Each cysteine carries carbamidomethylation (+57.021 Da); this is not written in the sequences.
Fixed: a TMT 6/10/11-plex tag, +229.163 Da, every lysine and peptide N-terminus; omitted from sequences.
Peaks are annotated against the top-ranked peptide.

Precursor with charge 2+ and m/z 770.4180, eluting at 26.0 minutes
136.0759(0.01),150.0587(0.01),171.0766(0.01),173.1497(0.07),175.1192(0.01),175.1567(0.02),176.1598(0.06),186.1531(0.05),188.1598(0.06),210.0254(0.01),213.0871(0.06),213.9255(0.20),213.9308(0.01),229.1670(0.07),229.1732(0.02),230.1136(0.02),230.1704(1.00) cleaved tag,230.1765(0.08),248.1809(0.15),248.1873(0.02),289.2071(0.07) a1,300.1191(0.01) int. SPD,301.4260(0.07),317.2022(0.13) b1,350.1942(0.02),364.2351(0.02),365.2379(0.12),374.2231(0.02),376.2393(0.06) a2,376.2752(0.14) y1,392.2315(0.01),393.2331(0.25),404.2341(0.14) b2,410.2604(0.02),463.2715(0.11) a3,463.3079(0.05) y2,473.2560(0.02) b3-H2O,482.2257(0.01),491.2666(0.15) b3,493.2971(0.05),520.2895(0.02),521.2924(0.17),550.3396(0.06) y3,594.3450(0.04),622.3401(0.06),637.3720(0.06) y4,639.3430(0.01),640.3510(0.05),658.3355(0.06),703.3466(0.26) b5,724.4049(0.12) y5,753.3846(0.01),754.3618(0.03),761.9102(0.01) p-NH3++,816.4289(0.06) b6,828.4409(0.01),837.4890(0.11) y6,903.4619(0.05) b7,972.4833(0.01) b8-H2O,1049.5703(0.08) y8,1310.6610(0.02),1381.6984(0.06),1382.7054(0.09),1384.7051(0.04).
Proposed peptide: SSSPDLSSSSK
Assignment confidence: 99%
Could also be: n/a
Modifications: only the fixed ones
Monoisotopic mass: 1538.8194 Da
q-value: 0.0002
Protein: Protein furry homolog (Fry, E9Q8I9)
Taxon: Mus musculus
Measured neutral mass: 1538.821 Da
Stretches of unproven order: P4-D5

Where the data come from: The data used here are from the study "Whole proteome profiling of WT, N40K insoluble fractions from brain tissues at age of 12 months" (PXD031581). The sample analysed here came from Mus musculus. Sample conditions: run type: fraction series; material: hippocampus; time: 12 months of age; extract: RIPA-insoluble fraction (8 M urea, 2% SDS); tmt mix: wild type and N40K transgenic; fraction: 36. Enzyme: trypsin. Note that the data were acquired on Q Exactive HF with HCD fragmentation.